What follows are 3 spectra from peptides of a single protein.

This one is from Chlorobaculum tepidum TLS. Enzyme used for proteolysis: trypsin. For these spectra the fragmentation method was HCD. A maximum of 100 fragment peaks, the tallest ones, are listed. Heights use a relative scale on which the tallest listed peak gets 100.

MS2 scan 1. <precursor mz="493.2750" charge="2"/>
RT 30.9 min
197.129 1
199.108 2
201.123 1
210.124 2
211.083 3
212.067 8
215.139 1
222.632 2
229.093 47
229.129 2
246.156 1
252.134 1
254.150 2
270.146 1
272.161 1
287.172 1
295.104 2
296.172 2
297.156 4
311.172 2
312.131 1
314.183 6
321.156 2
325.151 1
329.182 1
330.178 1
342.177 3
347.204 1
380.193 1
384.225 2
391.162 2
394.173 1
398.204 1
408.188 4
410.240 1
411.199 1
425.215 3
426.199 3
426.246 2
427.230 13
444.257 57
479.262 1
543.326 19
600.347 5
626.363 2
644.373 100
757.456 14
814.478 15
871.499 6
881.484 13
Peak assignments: 644.37 y6; 444.26 y4; 229.09 b3; 543.33 y5; 814.48 y8; 757.46 y7; 427.23 y4-NH3; 212.07 b3-NH3; 871.50 y9; 314.18 a4; 342.18 b4; 211.08 b3-H2O; 425.22 b5-H2O; 426.20 b5-NH3; 426.25 y4-H2O; 626.36 y6-H2O; 199.11 int(PT); 254.15 int(GIT-H2O); 229.13 y2-NH3; 246.16 y2; 252.13 int(PTA-H2O); 347.20 y3; 197.13 int(VP); 272.16 int(GIT); 329.18 int(GGIT); 330.18 y3-NH3; 215.14 int(IT); 325.15 b4-NH3; 201.12 int(TV); 270.15 int(PTA)
Best hit: NGGITVPTAR
Probability: 99%

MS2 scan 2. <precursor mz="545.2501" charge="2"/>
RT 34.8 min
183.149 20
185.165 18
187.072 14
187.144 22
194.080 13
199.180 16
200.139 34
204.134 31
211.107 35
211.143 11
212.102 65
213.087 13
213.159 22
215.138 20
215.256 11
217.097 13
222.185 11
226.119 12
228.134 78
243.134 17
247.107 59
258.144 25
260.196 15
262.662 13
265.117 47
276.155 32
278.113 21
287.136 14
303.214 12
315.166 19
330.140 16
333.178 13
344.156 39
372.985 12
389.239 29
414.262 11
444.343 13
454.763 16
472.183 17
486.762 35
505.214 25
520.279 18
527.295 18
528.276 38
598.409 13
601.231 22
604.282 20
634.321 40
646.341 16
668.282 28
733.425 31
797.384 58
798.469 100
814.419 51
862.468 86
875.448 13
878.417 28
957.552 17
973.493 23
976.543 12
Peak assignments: 797.38 y6; 265.12 a2; 634.32 y5; 276.16 y2; 389.24 y3; 258.14 y2-H2O; 520.28 y4
Best hit: EYYNMLEK
Probability: 99%

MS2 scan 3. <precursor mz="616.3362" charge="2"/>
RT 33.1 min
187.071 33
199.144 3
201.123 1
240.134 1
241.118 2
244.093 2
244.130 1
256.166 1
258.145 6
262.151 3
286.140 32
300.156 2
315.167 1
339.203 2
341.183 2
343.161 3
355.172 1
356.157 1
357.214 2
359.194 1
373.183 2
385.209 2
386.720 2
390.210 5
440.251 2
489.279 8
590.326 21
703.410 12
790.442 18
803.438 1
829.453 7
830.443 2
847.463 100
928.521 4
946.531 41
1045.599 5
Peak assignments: 847.46 y8; 946.53 y9; 187.07 b2; 286.14 b3; 590.33 y5; 790.44 y7; 703.41 y6; 489.28 y4; 829.45 y8-H2O; 258.15 a3; 390.21 y3; 1045.60 y10; 928.52 y9-H2O; 262.15 y2; 199.14 int(VV); 830.44 y8-NH3; 373.18 y3-NH3; 357.21 a4; 386.72 y7-H2O++; 385.21 b4; 315.17 int(VQS); 201.12 int(SL); 244.13 int(VGS); 359.19 int(GSLT); 256.17 int(VVG)
Best hit: GEVVGSLTVQSR
Probability: 99%

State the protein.
Uncharacterized protein (CT0828, Q8KE62).

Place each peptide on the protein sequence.
GEVVGSLTVQSR (184-195), NGGITVPTAR (275-284), EYYNMLEK (305-312).

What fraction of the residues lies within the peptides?
The covered part amounts to 30 of 337 residues (9%).